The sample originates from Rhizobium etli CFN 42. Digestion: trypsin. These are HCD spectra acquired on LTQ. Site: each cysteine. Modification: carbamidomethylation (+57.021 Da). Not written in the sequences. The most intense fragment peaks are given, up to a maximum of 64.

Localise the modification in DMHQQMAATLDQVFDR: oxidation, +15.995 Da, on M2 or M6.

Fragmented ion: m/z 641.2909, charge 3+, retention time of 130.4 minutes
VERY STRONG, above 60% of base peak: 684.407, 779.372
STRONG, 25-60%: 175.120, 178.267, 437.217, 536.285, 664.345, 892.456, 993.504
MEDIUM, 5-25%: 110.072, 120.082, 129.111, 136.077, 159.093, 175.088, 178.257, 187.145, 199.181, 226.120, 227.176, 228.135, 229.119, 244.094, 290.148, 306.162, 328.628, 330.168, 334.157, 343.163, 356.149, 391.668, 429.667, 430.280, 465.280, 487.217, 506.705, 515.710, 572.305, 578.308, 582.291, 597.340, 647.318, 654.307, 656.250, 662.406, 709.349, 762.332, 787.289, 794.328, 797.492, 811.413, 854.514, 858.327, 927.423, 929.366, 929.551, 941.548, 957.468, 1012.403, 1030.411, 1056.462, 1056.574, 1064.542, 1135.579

There is a fit between b5++ at 328.628 and b5 at 656.250 and M2, and none between b5++ at 328.628 and b5 at 656.250 and M6. The site turns out to be M2: DM[Oxidation]HQQMAATLDQVFDR.

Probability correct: 98%
Peak annotations: {"110.07": "immonium H", "120.08": "immonium F", "175.12": "y1", "228.14": "int QV", "229.12": "int LD", "244.09": "int DQ", "290.15": "y2", "328.63": "b5++", "330.17": "int TLD", "343.16": "int DQV", "429.67": "b7++", "437.22": "y3", "506.71": "b9-H2O++", "515.71": "b9++", "536.29": "y4", "647.32": "y5-NH3", "656.25": "b5", "664.35": "y5", "779.37": "y6", "787.29": "b6", "794.33": "b7-CH4SO", "858.33": "b7", "892.46": "y7", "929.37": "b8", "993.50": "y8", "1012.40": "b9-H2O", "1030.41": "b9", "1064.54": "y9", "1135.58": "y10"}